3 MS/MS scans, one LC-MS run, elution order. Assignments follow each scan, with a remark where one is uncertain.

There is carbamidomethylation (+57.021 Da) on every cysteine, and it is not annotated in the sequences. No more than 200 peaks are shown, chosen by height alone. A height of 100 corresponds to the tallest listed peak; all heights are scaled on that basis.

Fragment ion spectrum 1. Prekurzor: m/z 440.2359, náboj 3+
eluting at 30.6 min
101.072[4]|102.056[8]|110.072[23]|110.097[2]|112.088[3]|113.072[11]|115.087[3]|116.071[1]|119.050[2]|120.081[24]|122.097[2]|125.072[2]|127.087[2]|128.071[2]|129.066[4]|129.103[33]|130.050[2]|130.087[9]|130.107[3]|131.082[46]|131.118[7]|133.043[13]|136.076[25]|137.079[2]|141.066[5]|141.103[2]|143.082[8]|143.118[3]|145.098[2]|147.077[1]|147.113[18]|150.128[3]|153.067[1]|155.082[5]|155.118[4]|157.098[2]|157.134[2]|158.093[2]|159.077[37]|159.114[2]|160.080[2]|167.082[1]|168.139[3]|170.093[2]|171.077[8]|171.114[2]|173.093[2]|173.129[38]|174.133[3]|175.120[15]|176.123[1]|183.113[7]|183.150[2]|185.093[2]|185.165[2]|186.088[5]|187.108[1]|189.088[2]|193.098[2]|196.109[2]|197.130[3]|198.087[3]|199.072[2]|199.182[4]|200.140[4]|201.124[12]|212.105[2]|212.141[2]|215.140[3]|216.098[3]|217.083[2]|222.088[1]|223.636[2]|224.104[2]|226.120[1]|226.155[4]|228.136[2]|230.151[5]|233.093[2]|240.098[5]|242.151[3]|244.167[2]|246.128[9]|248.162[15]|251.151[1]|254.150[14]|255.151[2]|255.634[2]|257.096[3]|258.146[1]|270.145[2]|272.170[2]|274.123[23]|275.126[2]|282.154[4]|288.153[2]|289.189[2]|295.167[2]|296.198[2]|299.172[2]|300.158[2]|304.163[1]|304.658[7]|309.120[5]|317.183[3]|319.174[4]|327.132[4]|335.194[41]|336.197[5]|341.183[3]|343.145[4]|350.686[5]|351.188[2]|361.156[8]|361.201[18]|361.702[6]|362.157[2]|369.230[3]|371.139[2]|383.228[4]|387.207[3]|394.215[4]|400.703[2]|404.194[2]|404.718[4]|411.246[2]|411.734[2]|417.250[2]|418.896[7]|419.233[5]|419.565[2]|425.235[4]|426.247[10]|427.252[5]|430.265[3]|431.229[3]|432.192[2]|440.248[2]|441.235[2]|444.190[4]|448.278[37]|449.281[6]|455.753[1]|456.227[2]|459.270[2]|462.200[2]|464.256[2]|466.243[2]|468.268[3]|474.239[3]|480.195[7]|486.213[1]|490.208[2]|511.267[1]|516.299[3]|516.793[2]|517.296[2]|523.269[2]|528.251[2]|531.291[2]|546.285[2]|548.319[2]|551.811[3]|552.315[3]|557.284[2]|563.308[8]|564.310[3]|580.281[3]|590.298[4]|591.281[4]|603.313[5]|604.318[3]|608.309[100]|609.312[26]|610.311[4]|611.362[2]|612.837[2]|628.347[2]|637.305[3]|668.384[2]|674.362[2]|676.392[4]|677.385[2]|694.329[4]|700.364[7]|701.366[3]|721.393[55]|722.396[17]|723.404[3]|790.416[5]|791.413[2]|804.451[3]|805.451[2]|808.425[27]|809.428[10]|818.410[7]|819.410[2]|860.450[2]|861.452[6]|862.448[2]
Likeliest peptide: no peptide assigned

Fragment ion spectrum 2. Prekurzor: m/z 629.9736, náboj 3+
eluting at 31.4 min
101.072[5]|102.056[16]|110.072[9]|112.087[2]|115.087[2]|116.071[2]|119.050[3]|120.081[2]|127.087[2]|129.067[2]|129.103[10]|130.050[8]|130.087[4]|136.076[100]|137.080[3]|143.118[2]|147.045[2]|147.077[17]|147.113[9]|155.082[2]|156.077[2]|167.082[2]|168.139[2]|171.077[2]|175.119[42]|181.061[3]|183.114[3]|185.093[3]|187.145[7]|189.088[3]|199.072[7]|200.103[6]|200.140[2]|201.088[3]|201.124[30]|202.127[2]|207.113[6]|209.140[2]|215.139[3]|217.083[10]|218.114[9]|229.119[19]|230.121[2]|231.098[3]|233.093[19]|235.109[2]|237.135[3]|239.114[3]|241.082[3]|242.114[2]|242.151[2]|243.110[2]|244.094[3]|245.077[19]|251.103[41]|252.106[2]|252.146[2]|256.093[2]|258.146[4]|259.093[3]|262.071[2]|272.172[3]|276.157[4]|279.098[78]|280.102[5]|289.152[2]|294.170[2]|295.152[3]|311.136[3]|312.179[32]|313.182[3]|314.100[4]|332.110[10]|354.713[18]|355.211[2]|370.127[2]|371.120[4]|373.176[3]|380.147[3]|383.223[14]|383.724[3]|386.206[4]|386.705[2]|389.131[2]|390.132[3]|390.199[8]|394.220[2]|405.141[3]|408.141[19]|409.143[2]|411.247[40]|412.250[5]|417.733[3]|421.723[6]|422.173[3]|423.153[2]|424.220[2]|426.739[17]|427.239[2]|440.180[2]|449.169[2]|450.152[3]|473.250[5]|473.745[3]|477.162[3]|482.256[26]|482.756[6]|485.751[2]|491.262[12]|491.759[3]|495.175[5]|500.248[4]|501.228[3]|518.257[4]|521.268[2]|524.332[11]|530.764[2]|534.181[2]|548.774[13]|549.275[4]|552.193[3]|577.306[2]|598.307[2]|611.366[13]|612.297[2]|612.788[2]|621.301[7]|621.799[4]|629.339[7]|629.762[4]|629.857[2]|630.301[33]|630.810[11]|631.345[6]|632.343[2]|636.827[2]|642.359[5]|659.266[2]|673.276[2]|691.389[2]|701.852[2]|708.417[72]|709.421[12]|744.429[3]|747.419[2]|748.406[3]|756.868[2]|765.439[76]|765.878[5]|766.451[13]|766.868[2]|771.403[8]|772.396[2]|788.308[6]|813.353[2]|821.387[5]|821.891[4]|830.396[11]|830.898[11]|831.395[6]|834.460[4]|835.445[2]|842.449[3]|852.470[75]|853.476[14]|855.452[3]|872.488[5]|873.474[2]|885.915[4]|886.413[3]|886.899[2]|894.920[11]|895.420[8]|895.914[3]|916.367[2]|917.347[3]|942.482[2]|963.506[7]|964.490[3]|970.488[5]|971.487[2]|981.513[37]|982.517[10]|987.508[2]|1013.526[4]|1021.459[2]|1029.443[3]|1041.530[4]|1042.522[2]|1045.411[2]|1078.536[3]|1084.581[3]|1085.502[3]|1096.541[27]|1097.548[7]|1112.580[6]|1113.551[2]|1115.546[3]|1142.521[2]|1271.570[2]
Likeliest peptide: VEEEEERN(deam)QILQNEK - very likely
Matched intensity: 14% | Bond coverage: 11 of 14
Peak annotations: [(101.072, "imm Q"), (102.056, "imm E"), (112.087, "imm R-NH3"), (129.103, "y1-H2O"), (130.087, "y1-NH3"), (147.113, "y1"), (201.124, "a2"), (202.127, "a2 iso1"), (229.119, "b2"), (230.121, "b2 iso1"), (258.146, "y2-H2O"), (276.157, "y2"), (373.176, "y3-NH3"), (390.199, "y3"), (485.751, "y8-NH3 2+"), (500.248, "y4-H2O"), (501.228, "y4-NH3"), (518.257, "y4"), (636.827, "y10 2+"), (744.429, "y6"), (756.868, "y12-H2O 2+"), (765.878, "y12 2+"), (821.387, "y13-H2O 2+"), (821.891, "y13-H2O 2+ iso1"), (830.396, "y13 2+"), (830.898, "y13 2+ iso1"), (831.395, "y13 2+ iso2"), (872.488, "y7"), (885.915, "y14-H2O 2+"), (886.413, "y14-H2O 2+ iso1"), (894.920, "y14 2+"), (895.420, "y14 2+ iso1"), (895.914, "y14 2+ iso2"), (970.488, "y8-NH3"), (971.487, "y8-NH3 iso1"), (987.508, "y8")]

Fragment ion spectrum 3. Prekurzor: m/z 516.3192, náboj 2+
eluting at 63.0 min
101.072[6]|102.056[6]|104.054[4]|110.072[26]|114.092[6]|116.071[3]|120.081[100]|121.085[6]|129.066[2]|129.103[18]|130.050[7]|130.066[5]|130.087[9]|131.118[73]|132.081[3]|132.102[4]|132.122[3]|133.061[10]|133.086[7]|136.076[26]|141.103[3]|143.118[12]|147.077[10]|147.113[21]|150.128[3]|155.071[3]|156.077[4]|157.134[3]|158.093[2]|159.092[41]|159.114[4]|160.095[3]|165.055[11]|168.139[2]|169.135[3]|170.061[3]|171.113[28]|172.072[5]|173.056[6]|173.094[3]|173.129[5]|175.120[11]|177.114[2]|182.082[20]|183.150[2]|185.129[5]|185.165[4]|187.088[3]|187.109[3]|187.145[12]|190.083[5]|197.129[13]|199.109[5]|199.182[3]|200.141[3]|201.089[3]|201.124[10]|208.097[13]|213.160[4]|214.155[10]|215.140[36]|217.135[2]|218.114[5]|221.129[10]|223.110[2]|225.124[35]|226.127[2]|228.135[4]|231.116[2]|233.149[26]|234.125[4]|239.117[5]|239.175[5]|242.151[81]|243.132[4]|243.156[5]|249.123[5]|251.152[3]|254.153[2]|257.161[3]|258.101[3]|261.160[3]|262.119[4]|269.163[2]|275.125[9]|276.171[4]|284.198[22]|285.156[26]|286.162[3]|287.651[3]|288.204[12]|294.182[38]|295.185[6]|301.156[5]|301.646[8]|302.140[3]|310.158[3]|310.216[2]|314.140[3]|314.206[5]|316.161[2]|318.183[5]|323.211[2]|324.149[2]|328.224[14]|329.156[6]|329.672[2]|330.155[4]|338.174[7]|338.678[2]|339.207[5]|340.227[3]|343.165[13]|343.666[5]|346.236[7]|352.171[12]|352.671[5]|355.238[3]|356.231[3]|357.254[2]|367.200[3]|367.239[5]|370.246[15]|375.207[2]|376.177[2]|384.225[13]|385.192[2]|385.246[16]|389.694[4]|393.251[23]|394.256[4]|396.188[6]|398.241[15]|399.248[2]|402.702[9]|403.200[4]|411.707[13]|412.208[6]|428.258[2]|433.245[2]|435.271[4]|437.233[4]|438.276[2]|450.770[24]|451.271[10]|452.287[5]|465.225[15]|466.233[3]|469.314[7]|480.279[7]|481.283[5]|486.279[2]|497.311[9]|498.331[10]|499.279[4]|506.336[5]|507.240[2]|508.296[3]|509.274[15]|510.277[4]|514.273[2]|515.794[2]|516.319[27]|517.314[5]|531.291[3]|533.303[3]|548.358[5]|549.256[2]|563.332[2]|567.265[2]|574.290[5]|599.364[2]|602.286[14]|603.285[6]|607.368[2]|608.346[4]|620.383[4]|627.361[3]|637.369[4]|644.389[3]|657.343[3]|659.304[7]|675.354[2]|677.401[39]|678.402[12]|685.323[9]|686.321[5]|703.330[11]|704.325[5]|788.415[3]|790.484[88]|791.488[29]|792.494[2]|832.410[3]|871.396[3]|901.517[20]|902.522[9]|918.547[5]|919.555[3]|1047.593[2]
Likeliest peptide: LQLGNIVFK - near certain
Matched intensity: 39% | Bond coverage: 8 of 8
Peak annotations: [(101.072, "imm Q"), (120.081, "imm F"), (121.085, "imm F iso1"), (129.103, "y1-H2O"), (130.087, "y1-NH3"), (147.113, "y1"), (214.155, "a2"), (225.124, "b2-NH3"), (226.127, "b2-NH3 iso1"), (242.151, "b2"), (243.156, "b2 iso1"), (276.171, "y2-H2O"), (285.156, "int(LGN)"), (286.162, "int(LGN) iso1"), (294.182, "y2"), (295.185, "y2 iso1"), (339.207, "y6 2+"), (355.238, "b3"), (384.225, "int(GNIV)"), (393.251, "y3"), (394.256, "y3 iso1"), (398.241, "int(LGNI)"), (399.248, "int(LGNI) iso1"), (506.336, "y4"), (509.274, "b5-NH3"), (510.277, "b5-NH3 iso1"), (516.319, "parent 2+"), (620.383, "y5"), (677.401, "y6"), (678.402, "y6 iso1"), (790.484, "y7"), (791.488, "y7 iso1"), (792.494, "y7 iso2"), (901.517, "y8-NH3"), (902.522, "y8-NH3 iso1"), (918.547, "y8"), (919.555, "y8 iso1")]

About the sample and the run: Sampled organism(s): Homo sapiens. Recorded for this sample: strain: SK-MEL-103; material: cells; treatment: bait: FLAG-S-NRAS Q61R; extract: tandem affinity purification (anti-FLAG then S-protein). Peptides were generated by digestion with trypsin. Instrument and fragmentation method: Q Exactive, HCD.